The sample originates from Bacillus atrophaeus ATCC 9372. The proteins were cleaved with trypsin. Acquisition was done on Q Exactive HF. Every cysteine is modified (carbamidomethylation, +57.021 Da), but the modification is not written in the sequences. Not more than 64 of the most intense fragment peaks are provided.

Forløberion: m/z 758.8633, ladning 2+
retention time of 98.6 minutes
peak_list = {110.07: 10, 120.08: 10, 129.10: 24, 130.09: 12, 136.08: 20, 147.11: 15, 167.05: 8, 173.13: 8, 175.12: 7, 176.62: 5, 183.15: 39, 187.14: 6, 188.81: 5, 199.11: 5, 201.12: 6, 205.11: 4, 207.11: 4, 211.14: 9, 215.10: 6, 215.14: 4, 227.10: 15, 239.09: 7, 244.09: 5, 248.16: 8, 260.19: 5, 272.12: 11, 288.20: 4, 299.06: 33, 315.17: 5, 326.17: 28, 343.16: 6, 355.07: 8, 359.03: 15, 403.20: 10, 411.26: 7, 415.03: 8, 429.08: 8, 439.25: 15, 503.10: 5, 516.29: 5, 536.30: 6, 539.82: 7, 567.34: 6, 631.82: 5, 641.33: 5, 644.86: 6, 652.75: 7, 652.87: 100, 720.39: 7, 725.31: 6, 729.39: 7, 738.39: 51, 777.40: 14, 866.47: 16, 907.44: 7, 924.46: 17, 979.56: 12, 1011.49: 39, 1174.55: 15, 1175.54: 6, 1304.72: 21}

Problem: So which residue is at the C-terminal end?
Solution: R, arginine.

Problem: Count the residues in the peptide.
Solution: The peptide has 13 residues.

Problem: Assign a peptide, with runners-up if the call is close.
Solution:
1. VGDAYSFNFINNR - 99%

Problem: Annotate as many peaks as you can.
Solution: 120.08 -> imm. F | 129.10 -> a2 | 136.08 -> imm. Y | 175.12 -> y1 | 244.09 -> internal GDA | 272.12 -> b3 | 315.17 -> a4 | 343.16 -> b4 | 403.20 -> y3 | 516.29 -> y4 | 777.40 -> y6 | 907.44 -> y7-NH3 | 924.46 -> y7 | 1011.49 -> y8 | 1174.55 -> y9

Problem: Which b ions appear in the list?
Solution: b3 and b4.